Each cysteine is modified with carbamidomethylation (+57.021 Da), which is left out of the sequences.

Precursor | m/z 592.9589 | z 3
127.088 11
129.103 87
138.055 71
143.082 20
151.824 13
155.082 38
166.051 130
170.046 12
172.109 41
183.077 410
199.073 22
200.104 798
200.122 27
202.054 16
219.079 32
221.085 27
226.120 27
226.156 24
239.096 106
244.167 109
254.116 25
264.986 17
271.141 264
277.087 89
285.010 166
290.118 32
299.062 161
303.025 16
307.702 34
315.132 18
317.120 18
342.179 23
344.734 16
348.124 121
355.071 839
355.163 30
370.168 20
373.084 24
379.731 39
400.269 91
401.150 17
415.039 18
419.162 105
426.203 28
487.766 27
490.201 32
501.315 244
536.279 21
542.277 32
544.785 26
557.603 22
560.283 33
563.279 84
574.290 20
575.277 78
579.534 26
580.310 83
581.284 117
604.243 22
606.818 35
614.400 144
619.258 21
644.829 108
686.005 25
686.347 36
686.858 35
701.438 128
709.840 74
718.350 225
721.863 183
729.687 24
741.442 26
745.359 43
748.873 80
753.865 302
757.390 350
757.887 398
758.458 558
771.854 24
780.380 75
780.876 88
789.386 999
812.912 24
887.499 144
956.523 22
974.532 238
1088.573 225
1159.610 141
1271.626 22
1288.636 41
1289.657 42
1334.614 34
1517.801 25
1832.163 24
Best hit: AQAAM(+15.99)EANSEGSLTRPK
Match confidence: 99%
Calculated mass: 1775.8472 Da | Backbone bonds with an ion: 14 of 16 | Protein match: Complexin-1 (CPLX1, O14810) | Residues: 82-98 | Measured neutral mass: 1775.855 Da | Order not shown by the fragments: A1-Q2, P16-K17
Assignments: y1-H2O 129.103, internal-AA 143.082, a2 172.109, b2-NH3 183.077, b2 200.104, internal-AM(+15.99) 219.079, y2-H2O 226.156, y2 244.167, b3-NH3 254.116, b3 271.141, internal-M(+15.99)E 277.087, internal-AAM(+15.99) 290.118, y5++ 307.702, internal-EAN 315.132, b4 342.179, internal-AM(+15.99)E 348.124, y7++ 379.731, y3 400.269, internal-AAM(+15.99)E 419.162, y9++ 487.766, y4 501.315, y10-NH3++ 536.279, y10++ 544.785, y11++ 580.310, y5 614.400, y12++ 644.829, y13-CH4SO++ 686.347, y6 701.438, y13-NH3++ 709.840, y13++ 718.350, y14-CH4SO++ 721.863, y14-NH3++ 745.359, y14++ 753.865, y15-CH4SO++ 757.390, y15-CH4SO++ isotope 757.887, y7 758.458, y15-H2O++ 780.380, y15-NH3++ 780.876, y15++ 789.386, y8 887.499, y9-H2O 956.523, y9 974.532, y10 1088.573, y11 1159.610, y12-NH3 1271.626

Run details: Organism(s): Homo sapiens. Fragmentation technique: HCD.